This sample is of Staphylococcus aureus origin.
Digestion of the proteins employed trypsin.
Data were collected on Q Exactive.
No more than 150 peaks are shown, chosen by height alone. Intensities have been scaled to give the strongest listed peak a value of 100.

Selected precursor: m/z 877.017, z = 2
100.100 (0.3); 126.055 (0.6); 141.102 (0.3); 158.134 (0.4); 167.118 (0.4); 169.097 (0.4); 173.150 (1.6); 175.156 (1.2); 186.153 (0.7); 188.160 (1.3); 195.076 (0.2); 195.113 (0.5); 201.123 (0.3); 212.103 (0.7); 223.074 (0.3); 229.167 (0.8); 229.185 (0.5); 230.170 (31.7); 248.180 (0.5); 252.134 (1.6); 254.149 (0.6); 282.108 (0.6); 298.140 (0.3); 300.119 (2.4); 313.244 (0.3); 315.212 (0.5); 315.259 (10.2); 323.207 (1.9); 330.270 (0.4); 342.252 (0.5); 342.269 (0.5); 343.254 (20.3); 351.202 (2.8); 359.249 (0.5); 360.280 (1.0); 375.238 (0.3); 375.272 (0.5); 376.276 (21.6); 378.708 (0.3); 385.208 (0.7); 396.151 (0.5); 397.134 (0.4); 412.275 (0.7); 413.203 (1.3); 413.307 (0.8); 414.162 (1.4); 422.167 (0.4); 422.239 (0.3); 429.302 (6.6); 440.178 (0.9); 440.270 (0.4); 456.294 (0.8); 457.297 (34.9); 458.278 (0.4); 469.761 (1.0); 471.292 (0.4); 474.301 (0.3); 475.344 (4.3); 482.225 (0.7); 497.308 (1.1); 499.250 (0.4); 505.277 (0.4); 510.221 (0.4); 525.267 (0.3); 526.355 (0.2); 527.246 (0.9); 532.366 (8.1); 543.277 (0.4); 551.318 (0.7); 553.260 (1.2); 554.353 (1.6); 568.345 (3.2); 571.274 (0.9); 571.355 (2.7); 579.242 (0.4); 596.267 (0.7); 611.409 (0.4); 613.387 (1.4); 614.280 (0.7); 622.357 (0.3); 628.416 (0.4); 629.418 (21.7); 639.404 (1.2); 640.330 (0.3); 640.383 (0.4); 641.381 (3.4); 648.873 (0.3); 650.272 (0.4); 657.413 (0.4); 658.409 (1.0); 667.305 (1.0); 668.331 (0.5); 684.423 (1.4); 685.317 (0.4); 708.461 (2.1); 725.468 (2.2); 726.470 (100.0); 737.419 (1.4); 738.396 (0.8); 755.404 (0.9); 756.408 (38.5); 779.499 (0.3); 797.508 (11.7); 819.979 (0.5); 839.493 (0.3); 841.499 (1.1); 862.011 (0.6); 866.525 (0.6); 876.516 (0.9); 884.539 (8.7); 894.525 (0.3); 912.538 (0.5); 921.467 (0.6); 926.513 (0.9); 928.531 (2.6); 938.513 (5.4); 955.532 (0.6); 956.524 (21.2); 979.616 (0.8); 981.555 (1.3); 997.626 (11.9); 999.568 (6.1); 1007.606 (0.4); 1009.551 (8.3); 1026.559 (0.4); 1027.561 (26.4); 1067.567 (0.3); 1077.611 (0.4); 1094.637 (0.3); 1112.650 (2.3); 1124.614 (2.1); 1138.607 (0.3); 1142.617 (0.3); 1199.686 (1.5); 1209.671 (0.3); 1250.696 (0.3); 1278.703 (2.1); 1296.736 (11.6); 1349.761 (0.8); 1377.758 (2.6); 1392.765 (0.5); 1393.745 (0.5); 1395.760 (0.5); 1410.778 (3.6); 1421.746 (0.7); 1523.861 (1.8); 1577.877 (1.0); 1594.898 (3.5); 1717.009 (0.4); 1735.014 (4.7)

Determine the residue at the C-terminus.
Lysine (K)

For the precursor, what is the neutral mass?
That works out to 1752.019 Da: (m/z − 1.00728) × 2.

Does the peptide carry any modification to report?
Yes. Mods: a TMT 6/10/11-plex tag on the N-terminus and a TMT 6/10/11-plex tag on K13.

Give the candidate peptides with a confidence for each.
(+229.16)-LNPSDLSAPPGVK(+229.16) (0.99)

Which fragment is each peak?
ion	m/z
internal AP-CO	141.102
internal PP-CO	167.118
internal AP	169.097
internal PP	195.113
internal LS	201.123
internal NP	212.103
whole tag	230.170
internal PPG	252.134
internal PGV	254.149
internal PSD-H2O	282.108
internal PSD	300.119
a1	315.259
b1	343.254
internal PPGV	351.202
y1-NH3	359.249
y1	376.276
internal PSDL	413.203
internal NPSD	414.162
a2	429.302
b2-NH3	440.270
b2	457.297
y2	475.344
a3	526.355
y3	532.366
b3	554.353
internal PSDLSA	571.274
y4-H2O	611.409
a4	613.387
y4	629.418
b4	641.381
y11²⁺	648.873
y5	726.470
b5-H2O	738.396
b5	756.408
y6	797.508
y7-H2O	866.525
y7	884.539
a7	928.531
b7-H2O	938.513
b7	956.524
y8-H2O	979.616
y8	997.626
a8	999.568
b8-H2O	1009.551
b8	1027.561
y9-H2O	1094.637
y9	1112.650
b9	1124.614
y10	1199.686
y11	1296.736
a12	1349.761
b12	1377.758
y12-H2O	1392.765
y12-NH3	1393.745
y12	1410.778

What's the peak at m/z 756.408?
What appears at m/z 756.408 is b5, namely the first 5 residues (LNPSD), charge 1+.

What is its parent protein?
RNA polymerase sigma factor SigA (sigA, P0A0I8), residues 82 to 94.

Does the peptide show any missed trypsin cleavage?
No site was missed.

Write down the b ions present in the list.
b1, b2, b3, b4, b5, b7, b8, b9 and b12.